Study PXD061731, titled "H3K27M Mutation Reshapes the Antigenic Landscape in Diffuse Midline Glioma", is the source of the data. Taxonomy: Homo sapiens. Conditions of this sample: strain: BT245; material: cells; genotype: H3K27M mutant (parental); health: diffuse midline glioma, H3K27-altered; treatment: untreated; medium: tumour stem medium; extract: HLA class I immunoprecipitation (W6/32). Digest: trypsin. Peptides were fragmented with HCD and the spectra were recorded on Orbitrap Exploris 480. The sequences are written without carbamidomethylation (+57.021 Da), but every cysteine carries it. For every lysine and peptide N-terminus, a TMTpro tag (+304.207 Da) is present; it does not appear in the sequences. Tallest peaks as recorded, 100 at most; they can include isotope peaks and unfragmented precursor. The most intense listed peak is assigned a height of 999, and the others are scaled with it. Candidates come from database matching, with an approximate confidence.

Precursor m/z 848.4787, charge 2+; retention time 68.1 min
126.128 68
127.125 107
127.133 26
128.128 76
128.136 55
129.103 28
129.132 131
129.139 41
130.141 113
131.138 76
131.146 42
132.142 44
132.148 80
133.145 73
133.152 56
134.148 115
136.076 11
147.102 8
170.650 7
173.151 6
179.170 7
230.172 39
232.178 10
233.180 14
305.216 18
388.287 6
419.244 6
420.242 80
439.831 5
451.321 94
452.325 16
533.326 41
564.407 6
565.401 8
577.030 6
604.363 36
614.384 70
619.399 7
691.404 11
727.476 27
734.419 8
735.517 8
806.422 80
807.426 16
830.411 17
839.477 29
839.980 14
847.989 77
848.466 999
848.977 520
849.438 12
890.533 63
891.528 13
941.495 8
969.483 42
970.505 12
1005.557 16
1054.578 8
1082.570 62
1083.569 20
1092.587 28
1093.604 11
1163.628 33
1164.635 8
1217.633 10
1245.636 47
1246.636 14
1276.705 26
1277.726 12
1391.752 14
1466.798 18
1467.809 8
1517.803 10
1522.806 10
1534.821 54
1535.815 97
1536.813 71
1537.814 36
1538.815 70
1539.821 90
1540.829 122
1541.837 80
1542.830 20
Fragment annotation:
ion	m/z
y1	451.321
y2	614.384
y3	727.476
y4	890.533
y5	1005.557
y6	1092.587
y7	1163.628
y8	1276.705
b1	420.242
b2	533.326
b3	604.363
b5	806.422
b6	969.483
b7	1082.570
b8	1245.636
a6	941.495
a7	1054.578
a8	1217.633
parent-H2O++	839.477
parent++	848.466
immonium Y	136.076
intact tag	305.216
reporter ion	126.128
reporter ion	127.125
reporter ion	127.133
reporter ion	128.128
reporter ion	128.136
reporter ion	129.132
reporter ion	129.139
reporter ion	130.141
reporter ion	131.138
reporter ion	131.146
reporter ion	132.142
reporter ion	132.148
reporter ion	133.145
reporter ion	133.152
reporter ion	134.148
y1 M+1	452.325
b5 M+1	807.426
parent-H2O++ M+1	839.980
parent++ M+1	848.977
y4 M+1	891.528
b7 M+1	1083.569
y6 M+1	1093.604
y7 M+1	1164.635
b8 M+1	1246.636
y8 M+1	1277.726
Likeliest peptide: DIASDYLYK (confidence 99%)
Modified residues: only the fixed ones
Theoretical neutral mass: 1694.9376 Da
Share of listed intensity explained: 78%
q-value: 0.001
Protein: Nebulin (NEB, P20929)
Organism: Homo sapiens